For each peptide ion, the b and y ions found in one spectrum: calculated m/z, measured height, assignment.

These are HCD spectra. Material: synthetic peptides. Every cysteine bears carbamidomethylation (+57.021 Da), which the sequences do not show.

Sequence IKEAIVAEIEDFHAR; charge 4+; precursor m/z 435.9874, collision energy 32
175.119 [0.42] [y1+]
192.111 [0.09] [y3++]
242.186 [0.12] [b2+]
246.156 [0.36] [y2+]
265.645 [0.17] [y4++]
323.159 [0.15] [y5++]
371.229 [0.08] [b3+]
383.215 [0.43] [y3+]
387.680 [0.23] [y6++]
442.266 [0.39] [b4+]
444.222 [0.39] [y7++]
508.743 [0.12] [y8++]
530.283 [0.61] [y4+]
544.262 [0.17] [y9++]
555.350 [0.36] [b5+]
645.310 [0.76] [y5+]
654.419 [0.08] [b6+]
725.456 [0.03] [b7+]
774.353 [1.00] [y6+]
887.437 [0.37] [y7+]
1016.480 [0.07] [y8+]
1087.517 [0.04] [y9+]

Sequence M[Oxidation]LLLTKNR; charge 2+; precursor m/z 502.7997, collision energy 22
175.119 [0.06] [y1+]
261.127 [0.61] [b2+]
289.162 [0.11] [y2+]
372.740 [0.26] [y6++]
374.211 [0.67] [b3+]
417.257 [0.13] [y3+]
487.295 [0.07] [b4+]
518.305 [0.53] [y4+]
588.343 [0.03] [b5+]
631.389 [1.00] [y5+]
744.473 [0.92] [y6+]
857.557 [0.06] [y7+]

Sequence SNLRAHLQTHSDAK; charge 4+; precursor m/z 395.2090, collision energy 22
147.113 [0.06] [y1+]
202.082 [0.09] [b2+]
210.608 [0.02] [y4++]
218.150 [0.44] [y2+]
236.137 [0.01] [b4++]
279.138 [0.02] [y5++]
300.491 [0.02] [y8+++]
315.166 [0.01] [b3+]
329.661 [0.01] [y6++]
333.177 [0.03] [y3+]
340.185 [0.10] [b6++]
346.177 [0.01] [y9+++]
386.876 [0.09] [b10+++]
393.691 [0.02] [y7++]
396.727 [0.04] [b7++]
415.886 [0.04] [b11+++]
420.209 [0.13] [y4+]
421.890 [0.08] [y11+++]
450.233 [0.13] [y8++]
454.229 [1.00] [b12+++]
459.585 [0.39] [y12+++]
460.757 [0.03] [b8++]
471.267 [0.01] [b4+]
477.908 [0.11] [b13+++]
497.599 [0.23] [y13+++]
511.281 [0.04] [b9++]
518.762 [0.03] [y9++]
542.305 [0.02] [b5+]
554.281 [0.01] [y10++]
557.268 [0.02] [y5+]
579.810 [0.02] [b10++]
658.315 [0.04] [y6+]
679.363 [0.05] [b6+]
680.839 [0.03] [b12++]
786.374 [0.02] [y7+]
899.458 [0.01] [y8+]

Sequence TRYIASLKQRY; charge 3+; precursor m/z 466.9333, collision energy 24
182.081 [0.10] [y1+]
297.672 [0.31] [y4++]
346.690 [0.09] [b6++]
354.214 [0.20] [y5++]
397.730 [0.19] [y6++]
433.248 [0.09] [y7++]
466.241 [1.00] [y3+]
534.303 [0.21] [b4+]
571.322 [0.11] [y9++]
594.336 [0.75] [y4+]
605.341 [0.26] [b5+]
692.373 [0.46] [b6+]
707.420 [0.12] [y5+]
794.452 [0.20] [y6+]
805.457 [0.47] [b7+]

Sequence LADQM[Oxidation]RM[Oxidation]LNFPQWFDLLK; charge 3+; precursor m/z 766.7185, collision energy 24
147.113 [0.07] [y1+]
185.128 [0.13] [b2+]
260.197 [0.04] [y2+]
300.155 [0.05] [b3+]
366.179 [0.01] [b6++]
373.281 [0.05] [y3+]
428.214 [0.02] [b4+]
439.697 [0.10] [b7++]
488.308 [0.05] [y4+]
496.239 [0.10] [b8++]
523.787 [0.99] [y8++]
553.260 [0.53] [b9++]
575.249 [0.02] [b5+]
597.321 [0.23] [y9++]
626.794 [0.69] [b10++]
635.376 [0.10] [y5+]
654.343 [0.01] [y10++]
675.321 [0.05] [b11++]
710.885 [0.01] [y11++]
731.350 [0.03] [b6+]
739.350 [0.07] [b12++]
784.403 [0.01] [y12++]
821.456 [0.19] [y6+]
832.390 [0.04] [b13++]
862.453 [0.05] [y13++]
878.386 [0.03] [b7+]
905.924 [0.01] [b14++]
935.971 [0.05] [y14++]
949.514 [0.11] [y7+]
963.437 [0.02] [b15++]
991.470 [0.05] [b8+]
1000.000 [0.05] [y15++]
1019.979 [0.02] [b16++]
1046.567 [1.00] [y8+]
1057.514 [0.24] [y16++]
1076.521 [0.02] [b17++]
1093.032 [0.08] [y17++]
1105.513 [0.11] [b9+]
1193.635 [0.14] [y9+]
1252.581 [0.24] [b10+]
1307.678 [0.06] [y10+]
1420.762 [0.01] [y11+]
1477.693 [0.01] [b12+]

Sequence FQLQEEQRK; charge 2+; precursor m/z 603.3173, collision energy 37
147.113 [0.11] [y1+]
276.134 [0.81] [b2+]
303.214 [0.07] [y2+]
389.218 [0.09] [b3+]
409.212 [0.04] [y6++]
431.272 [0.26] [y3+]
465.754 [0.10] [y7++]
529.783 [0.03] [y8++]
560.315 [0.22] [y4+]
689.358 [0.48] [y5+]
817.416 [0.59] [y6+]
930.500 [1.00] [y7+]
1058.559 [0.06] [y8+]

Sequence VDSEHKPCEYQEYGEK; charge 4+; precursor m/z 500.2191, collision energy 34
147.113 [0.64] [y1+]
215.103 [0.24] [b2+]
248.624 [0.07] [y4++]
276.155 [0.11] [y2+]
302.135 [0.04] [b3+]
333.177 [1.00] [y3+]
431.177 [0.03] [b4+]
496.240 [0.76] [y4+]
523.233 [0.05] [y12+++]
541.732 [0.11] [b9++]
566.247 [0.02] [y13+++]
568.236 [0.16] [b5+]
623.264 [0.27] [b10++]
625.283 [0.39] [y5+]
633.600 [0.04] [y15+++]
687.293 [0.12] [b11++]
696.331 [0.13] [b6+]
751.814 [0.06] [b12++]
753.341 [0.07] [y6+]
793.384 [0.04] [b7+]
892.383 [0.03] [y14++]
916.405 [0.03] [y7+]
1082.457 [0.06] [b9+]
1302.531 [0.03] [y10+]

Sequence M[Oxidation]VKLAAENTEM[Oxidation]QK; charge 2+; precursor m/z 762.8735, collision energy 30
247.111 [0.49] [b2+]
422.207 [0.26] [y3+]
488.290 [0.55] [b4+]
559.327 [0.26] [b5+]
639.822 [0.49] [y11++]
652.297 [0.20] [y5+]
759.407 [0.22] [b7+]
895.383 [0.21] [y7+]
966.420 [0.54] [y8+]
1037.457 [1.00] [y9+]
1150.541 [0.46] [y10+]

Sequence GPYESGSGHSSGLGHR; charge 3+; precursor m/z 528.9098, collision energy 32
155.081 [0.58] [b2+]
175.119 [0.15] [y1+]
312.178 [0.03] [y2+]
318.145 [0.19] [b3+]
357.188 [0.01] [y7++]
369.199 [0.10] [y3+]
425.718 [0.12] [y8++]
436.680 [0.02] [b9++]
447.187 [0.07] [b4+]
454.228 [0.07] [y9++]
482.283 [0.02] [y4+]
497.744 [0.10] [y10++]
526.255 [0.31] [y11++]
534.219 [0.02] [b5+]
539.305 [0.10] [y5+]
569.771 [1.00] [y12++]
626.337 [0.21] [y6+]
634.292 [0.65] [y13++]
713.369 [0.39] [y7+]
715.824 [0.88] [y14++]
850.428 [0.05] [y8+]
907.449 [0.04] [y9+]
994.481 [0.02] [y10+]
1051.503 [0.02] [y11+]
1138.535 [0.04] [y12+]

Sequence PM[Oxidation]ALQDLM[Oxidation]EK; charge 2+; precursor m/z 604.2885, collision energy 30
147.113 [0.95] [y1+]
245.095 [0.96] [b2+]
276.155 [0.27] [y2+]
316.133 [0.41] [b3+]
429.217 [0.26] [b4+]
536.275 [0.43] [y4+]
651.302 [0.27] [y5+]
672.302 [0.44] [b6+]
779.360 [0.42] [y6+]
892.444 [0.24] [y7+]
963.482 [1.00] [y8+]

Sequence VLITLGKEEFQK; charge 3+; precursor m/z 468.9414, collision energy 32
147.113 [0.48] [y1+]
213.160 [0.55] [b2+]
275.171 [0.07] [y2+]
422.240 [0.16] [y3+]
433.224 [0.25] [y7++]
489.766 [0.57] [y8++]
540.290 [1.00] [y9++]
551.282 [0.19] [y4+]
596.832 [0.70] [y10++]
653.374 [0.32] [y11++]
680.325 [0.30] [y5+]
808.420 [0.12] [y6+]
865.441 [0.72] [y7+]
978.525 [0.34] [y8+]
1079.573 [0.33] [y9+]